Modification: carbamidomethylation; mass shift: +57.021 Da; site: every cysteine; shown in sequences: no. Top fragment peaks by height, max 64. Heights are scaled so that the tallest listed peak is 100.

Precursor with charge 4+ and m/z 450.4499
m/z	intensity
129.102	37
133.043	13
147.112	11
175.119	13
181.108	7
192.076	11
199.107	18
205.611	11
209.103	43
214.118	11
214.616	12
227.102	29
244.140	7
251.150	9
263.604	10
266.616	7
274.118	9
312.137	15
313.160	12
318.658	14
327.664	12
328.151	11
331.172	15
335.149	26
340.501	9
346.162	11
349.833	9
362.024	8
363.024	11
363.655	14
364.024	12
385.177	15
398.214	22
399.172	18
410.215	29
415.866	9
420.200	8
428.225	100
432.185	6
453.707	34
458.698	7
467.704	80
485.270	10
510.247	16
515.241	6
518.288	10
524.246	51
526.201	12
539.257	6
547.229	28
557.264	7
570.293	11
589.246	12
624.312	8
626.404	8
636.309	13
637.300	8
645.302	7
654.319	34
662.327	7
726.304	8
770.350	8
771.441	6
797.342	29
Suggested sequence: AHHGEAGHHLPEPSS[+79.9663]R
P(correct): 0.80
Runners-up: AHHGEAGHHLPEPS[+79.9663]SR 0.15
The doubt is over which residue is modified.
Neutral mass: 1797.770 Da
Fragment annotation for the leading candidate: {"428.23": "y4-H3PO4", "467.70": "b9^2", "524.25": "b10^2", "209.10": "b2", "654.32": "y6-H3PO4", "227.10": "internal PE", "797.34": "b8", "199.11": "internal PE-CO", "399.17": "b8^2", "331.17": "y3-H3PO4", "312.14": "b9^3", "385.18": "b4-H2O", "175.12": "y1", "526.20": "y4", "214.62": "y4-H3PO4^2", "327.66": "y6-H3PO4^2", "346.16": "b3", "328.15": "b3-H2O", "263.60": "y4^2", "349.83": "b10^3", "251.15": "internal HL", "266.62": "b5^2", "458.70": "b9-H2O^2", "244.14": "y2-H3PO4", "181.11": "a2", "557.26": "y5-H3PO4", "515.24": "b10-H2O^2"}

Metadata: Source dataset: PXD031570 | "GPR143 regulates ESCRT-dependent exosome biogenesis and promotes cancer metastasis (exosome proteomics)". Organism: Homo sapiens. Acquisition instrument: Q Exactive.